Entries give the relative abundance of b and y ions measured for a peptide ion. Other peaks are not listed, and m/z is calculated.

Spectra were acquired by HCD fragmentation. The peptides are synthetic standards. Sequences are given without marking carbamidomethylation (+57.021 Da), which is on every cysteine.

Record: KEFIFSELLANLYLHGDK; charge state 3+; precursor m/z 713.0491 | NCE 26
(147.113, 196) "y1"
(258.145, 154) "b2"
(262.140, 46) "y2"
(319.161, 399) "y3"
(366.687, 64) "y6²⁺"
(405.213, 88) "b3"
(423.229, 130) "y7²⁺"
(441.224, 158) "b7²⁺"
(456.220, 390) "y4"
(480.251, 374) "y8²⁺"
(497.766, 200) "b8²⁺"
(515.769, 304) "y9²⁺"
(518.297, 249) "b4"
(554.308, 188) "b9²⁺"
(569.304, 372) "y5"
(572.311, 297) "y10²⁺"
(589.826, 173) "b10²⁺"
(628.854, 169) "y11²⁺"
(646.848, 192) "b11²⁺"
(665.366, 212) "b5"
(693.375, 96) "y12²⁺"
(703.390, 316) "b12²⁺"
(732.367, 999) "y6"
(736.891, 137) "y13²⁺"
(752.398, 116) "b6"
(810.425, 308) "y14²⁺"
(845.452, 383) "y7"
(866.967, 153) "y15²⁺"
(881.440, 704) "b7"
(940.501, 493) "y16²⁺"
(959.495, 699) "y8"
(994.524, 824) "b8"
(996.017, 146) "b17²⁺"
(1005.023, 439) "y17²⁺"
(1030.532, 804) "y9"
(1107.609, 267) "b9"
(1143.616, 263) "y10"
(1178.646, 203) "b10"
(1292.688, 110) "b11"

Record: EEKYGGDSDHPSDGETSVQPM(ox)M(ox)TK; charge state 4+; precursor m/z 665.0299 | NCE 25
(147.113, 16) "y1"
(248.160, 24) "y2"
(259.092, 19) "b2"
(320.146, 197) "y5²⁺"
(384.175, 41) "y6²⁺"
(387.187, 13) "b3"
(395.196, 20) "y3"
(433.709, 30) "y7²⁺"
(535.210, 16) "b15³⁺"
(542.231, 18) "y4"
(568.892, 37) "b16³⁺"
(639.284, 999) "y5"
(651.765, 35) "b12²⁺"
(709.279, 21) "b13²⁺"
(737.789, 20) "b14²⁺"
(767.343, 194) "y6"
(779.321, 22) "b7"
(802.311, 141) "b15²⁺"
(852.835, 176) "b16²⁺"
(866.411, 56) "y7"
(896.351, 398) "b17²⁺"
(945.885, 126) "b18²⁺"
(1009.914, 55) "b19²⁺"

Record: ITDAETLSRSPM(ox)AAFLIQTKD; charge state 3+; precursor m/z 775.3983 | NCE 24
(215.139, 307) "b2"
(262.140, 66) "y2"
(330.166, 163) "b3"
(363.187, 76) "y3"
(401.203, 135) "b4"
(491.246, 74) "y4"
(530.246, 119) "b5"
(604.330, 104) "y5"
(625.826, 152) "y11²⁺"
(695.338, 106) "b13²⁺"
(730.856, 132) "b14²⁺"
(747.393, 247) "y13²⁺"
(790.909, 580) "y14²⁺"
(804.390, 97) "b15²⁺"
(847.451, 293) "y15²⁺"
(860.932, 50) "b16²⁺"
(864.483, 146) "y7"
(897.975, 658) "y16²⁺"
(917.474, 54) "b17²⁺"
(935.520, 78) "y8"
(962.496, 457) "y17²⁺"
(987.511, 71) "b9"
(998.014, 326) "y18²⁺"
(1006.557, 67) "y9"
(1032.027, 62) "b19²⁺"
(1055.528, 999) "y19²⁺"
(1074.543, 121) "b10"
(1106.052, 396) "y20²⁺"

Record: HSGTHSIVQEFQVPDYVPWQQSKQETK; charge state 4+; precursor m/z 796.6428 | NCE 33
(147.113, 106) "y1"
(225.098, 82) "b2"
(248.160, 109) "y2"
(260.617, 107) "b5²⁺"
(304.133, 278) "b6²⁺"
(360.675, 248) "b7²⁺"
(377.203, 40) "y3"
(410.209, 207) "b8²⁺"
(474.238, 380) "b9²⁺"
(505.262, 85) "y4"
(520.226, 103) "b5"
(538.760, 775) "b10²⁺"
(578.621, 55) "y14³⁺"
(581.796, 60) "y9²⁺"
(607.258, 145) "b6"
(609.288, 60) "b16³⁺"
(612.294, 295) "b11²⁺"
(630.323, 585) "y10²⁺"
(633.357, 60) "y5"
(676.323, 539) "b12²⁺"
(679.857, 52) "y11²⁺"
(703.353, 147) "y17³⁺"
(725.857, 190) "b13²⁺"
(761.388, 75) "y12²⁺"
(818.902, 52) "y13²⁺"
(819.411, 311) "b8"
(831.897, 33) "b15²⁺"
(848.447, 112) "y7"
(867.428, 435) "y14²⁺"
(913.429, 43) "b16²⁺"
(916.963, 86) "y15²⁺"
(947.469, 107) "b9"
(976.506, 173) "y8"
(1076.512, 164) "b10"
(1162.585, 85) "y9"
(1223.580, 108) "b11"
(1259.638, 999) "y10"
(1351.639, 87) "b12"
(1358.706, 64) "y11"
(1450.707, 70) "b13"
(1451.722, 32) "y24²⁺"
(1733.849, 89) "y14"

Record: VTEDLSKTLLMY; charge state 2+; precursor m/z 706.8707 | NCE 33
(182.081, 941) "y1"
(201.123, 639) "b2"
(313.122, 999) "y2"
(330.166, 47) "b3"
(426.206, 46) "y3"
(437.729, 47) "b8²⁺"
(445.193, 397) "b4"
(494.271, 42) "b9²⁺"
(539.290, 12) "y4"
(558.277, 166) "b5"
(645.309, 114) "b6"
(768.432, 122) "y6"
(773.404, 114) "b7"
(855.464, 275) "y7"
(874.452, 335) "b8"
(968.549, 113) "y8"
(987.536, 508) "b9"
(1083.575, 208) "y9"
(1100.620, 529) "b10"
(1212.618, 148) "y10"
(1231.660, 56) "b11"
(1313.666, 48) "y11"

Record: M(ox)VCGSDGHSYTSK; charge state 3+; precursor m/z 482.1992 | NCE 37
(147.113, 773) "y1"
(234.145, 999) "y2"
(247.111, 195) "b2"
(335.193, 357) "y3"
(361.677, 154) "y6²⁺"
(390.188, 199) "y7²⁺"
(498.256, 341) "y4"
(519.728, 319) "y10²⁺"
(585.288, 957) "y5"
(599.743, 236) "y11²⁺"
(722.347, 144) "y6"
(779.368, 217) "y7"
(894.395, 192) "y8"

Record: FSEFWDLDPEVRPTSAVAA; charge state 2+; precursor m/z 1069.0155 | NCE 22
(161.092, 29) "y2"
(364.150, 142) "b3"
(511.219, 141) "b4"
(616.330, 62) "y7"
(697.298, 142) "b5"
(772.431, 260) "y8"
(812.325, 156) "b6"
(925.409, 223) "b7"
(939.439, 201) "b16²⁺"
(988.973, 432) "b17²⁺"
(995.481, 49) "y18²⁺"
(1024.492, 401) "b18²⁺"
(1040.436, 507) "b8"
(1097.595, 999) "y11"
(1212.622, 479) "y12"
(1325.706, 173) "y13"
(1365.600, 91) "b11"
(1440.733, 281) "y14"
(1521.701, 114) "b12"
(1626.812, 174) "y15"

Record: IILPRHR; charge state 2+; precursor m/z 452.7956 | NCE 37
(175.119, 999) "y1"
(227.175, 725) "b2"
(283.169, 249) "y4²⁺"
(312.178, 225) "y2"
(339.712, 220) "y5²⁺"
(340.259, 24) "b3"
(396.254, 192) "y6²⁺"
(565.332, 347) "y4"
(593.413, 245) "b5"
(678.416, 240) "y5"
(730.472, 101) "b6"
(791.500, 89) "y6"

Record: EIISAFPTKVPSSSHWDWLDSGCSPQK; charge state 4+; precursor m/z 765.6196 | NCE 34
(147.113, 170) "y1"
(243.134, 717) "b2"
(275.171, 90) "y2"
(310.147, 17) "y5²⁺"
(356.218, 67) "b3"
(372.224, 999) "y3"
(382.174, 33) "y7²⁺"
(443.250, 18) "b4"
(459.256, 327) "y4"
(514.287, 28) "b5"
(619.287, 136) "y5"
(661.356, 46) "b6"
(676.308, 307) "y6"
(763.340, 497) "y7"
(795.390, 26) "b21³⁺"
(800.374, 127) "y21³⁺"
(808.352, 75) "y13²⁺"
(814.397, 18) "b22³⁺"
(849.397, 38) "y22³⁺"
(878.367, 584) "y8"
(896.751, 31) "b24³⁺"
(902.087, 57) "y24³⁺"
(938.900, 39) "y16²⁺"
(939.782, 25) "y25³⁺"
(941.970, 38) "b17²⁺"
(987.426, 441) "y17²⁺"
(991.451, 214) "y9"
(1036.960, 88) "y18²⁺"
(1101.008, 39) "y19²⁺"
(1151.531, 36) "y20²⁺"
(1177.531, 178) "y10"
(1200.058, 96) "y21²⁺"
(1292.558, 216) "y11"
(1478.637, 140) "y12"
(1615.696, 21) "y13"
(1973.845, 20) "y17"